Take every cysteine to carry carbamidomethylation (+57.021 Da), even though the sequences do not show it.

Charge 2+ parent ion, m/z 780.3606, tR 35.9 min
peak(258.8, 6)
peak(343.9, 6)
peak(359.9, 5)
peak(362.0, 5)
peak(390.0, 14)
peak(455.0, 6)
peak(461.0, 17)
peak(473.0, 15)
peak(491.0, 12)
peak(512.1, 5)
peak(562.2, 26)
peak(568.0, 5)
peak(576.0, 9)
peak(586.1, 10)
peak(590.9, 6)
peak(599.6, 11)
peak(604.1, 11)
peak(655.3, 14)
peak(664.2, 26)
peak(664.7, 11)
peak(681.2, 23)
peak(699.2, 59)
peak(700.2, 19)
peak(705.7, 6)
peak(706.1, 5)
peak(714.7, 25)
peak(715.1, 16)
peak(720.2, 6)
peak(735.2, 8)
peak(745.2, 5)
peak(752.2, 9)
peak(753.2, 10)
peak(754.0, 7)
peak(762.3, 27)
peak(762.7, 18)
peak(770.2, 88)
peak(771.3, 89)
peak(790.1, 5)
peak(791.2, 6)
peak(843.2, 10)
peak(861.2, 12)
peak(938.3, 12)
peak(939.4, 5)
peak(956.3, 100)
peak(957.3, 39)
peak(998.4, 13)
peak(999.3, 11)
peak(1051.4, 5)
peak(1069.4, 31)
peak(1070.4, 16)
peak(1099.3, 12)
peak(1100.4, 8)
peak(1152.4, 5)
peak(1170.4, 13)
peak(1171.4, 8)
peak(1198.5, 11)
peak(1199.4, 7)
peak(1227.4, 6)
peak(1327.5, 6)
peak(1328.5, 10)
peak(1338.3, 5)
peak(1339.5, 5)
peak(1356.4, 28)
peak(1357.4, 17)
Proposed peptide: MTEELWAHTAGEGK (0.99)
Molecular formula: C67H102N18O23S
Error: -1.2 ppm
Intensity explained: 86%
Termini: one end was not made by the enzyme
Residues whose order the peaks leave open: G13-K14
Identified fragments:
* 343.9 = b3-H2O
* 362.0 = b3
* 390.0 = y4
* 461.0 = y5
* 473.0 = b4-H2O
* 491.0 = b4
* 562.2 = y6
* 576.0 = a5
* 586.1 = b5-H2O
* 599.6 = y11(2+)
* 604.1 = b5
* 655.3 = y12-H2O(2+)
* 664.2 = y12(2+)
* 681.2 = y7-H2O
* 699.2 = y7
* 700.2 = y7+i
* 705.7 = y13-H2O(2+)
* 714.7 = y13(2+)
* 752.2 = y8-H2O
* 753.2 = y8-NH3
* 762.3 = a6
* 770.2 = y8
* 771.3 = precursor-H2O(2+)
* 790.1 = b6
* 843.2 = b7-H2O
* 861.2 = b7
* 938.3 = y9-H2O
* 939.4 = y9-H2O+i
* 956.3 = y9
* 957.3 = y9+i
* 998.4 = b8
* 1051.4 = y10-H2O
* 1069.4 = y10
* 1070.4 = y10+i
* 1099.3 = b9
* 1100.4 = b9+i
* 1152.4 = b10-H2O
* 1170.4 = b10
* 1171.4 = b10+i
* 1198.5 = y11
* 1227.4 = b11
* 1327.5 = y12
* 1328.5 = a12
* 1356.4 = b12
* 1357.4 = b12+i

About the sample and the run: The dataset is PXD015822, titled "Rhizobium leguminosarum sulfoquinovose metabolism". Taxon: Rhizobium cf. leguminosarum. Recorded for this sample: material: whole cell lysate; treatment: sulfoquinovose. Enzyme used for proteolysis: trypsin. The peptide ions were fragmented by CID; the mass spectrometer was LTQ Orbitrap Elite. Low-resolution MS/MS; allow 0.5 m/z on fragment masses.